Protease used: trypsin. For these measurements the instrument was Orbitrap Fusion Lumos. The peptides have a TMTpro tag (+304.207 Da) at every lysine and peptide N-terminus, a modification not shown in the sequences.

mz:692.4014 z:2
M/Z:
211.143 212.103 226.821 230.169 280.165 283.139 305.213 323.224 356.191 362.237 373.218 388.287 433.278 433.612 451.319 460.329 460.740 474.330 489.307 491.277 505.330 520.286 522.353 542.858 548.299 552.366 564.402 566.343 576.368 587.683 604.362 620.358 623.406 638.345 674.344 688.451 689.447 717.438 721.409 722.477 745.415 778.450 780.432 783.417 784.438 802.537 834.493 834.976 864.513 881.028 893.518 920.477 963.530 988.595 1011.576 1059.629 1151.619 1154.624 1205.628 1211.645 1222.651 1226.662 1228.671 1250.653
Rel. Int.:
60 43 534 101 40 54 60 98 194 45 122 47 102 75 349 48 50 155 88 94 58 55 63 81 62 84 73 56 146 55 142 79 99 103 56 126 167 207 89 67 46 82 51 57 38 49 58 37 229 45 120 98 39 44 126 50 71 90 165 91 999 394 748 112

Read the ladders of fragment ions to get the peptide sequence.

A precursor at m/z 692.4014 with charge 2+ means a neutral mass of 1382.788 Da.

The y ladder begins at 19.018 (water plus a proton) and is read from the C-terminus:
y(n) 373.218: +354.200 = residues not identified by this step
y(n) 520.286: +147.068 = F
y(n) 780.432: +260.146 = perhaps F + L/I (order unknown)
y(n) 893.518: +113.086 = L/I
The gap from the last y ion to the whole peptide (MH+) is 490.28, which corresponds to perhaps W, or A + D, or E + G, after taking off the terminal +304.21 (order unknown)

b ladder as read from the N-terminus, with a proton (1.007) as the base:
b1 362.237: +361.230 = G with the terminal +304.21
b2 491.277: +129.040 = E
b3 604.362: +113.085 = L/I
b4 717.438: +113.076 = L/I
b5 864.513: +147.075 = F
b6 1011.576: +147.063 = F
Step from the final b ion to the whole peptide (MH+ - H2O): 354.21 = residues not identified by this step

Reading, N- to C-terminus: GELLFF<gap 354.200> (unresolved stretches are given as masses). Mass does not tell L from I, so L stands for either.

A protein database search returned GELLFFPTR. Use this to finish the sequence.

354.200 Da is PTR, whose residues add up to 354.202.
Calculated mass 1382.788 Da; observed 1382.788 Da.

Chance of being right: 99%
Matched peaks: cleaved tag at 305.213 | y(3)-NH3 at 356.191 | b(1) at 362.237 | y(3) at 373.218 | b(2) at 491.277 | y(4) at 520.286 | a(3) at 576.368 | b(3) at 604.362 | a(4) at 689.447 | b(4) at 717.438 | y(6) at 780.432 | b(5) at 864.513 | y(7) at 893.518 | b(6) at 1011.576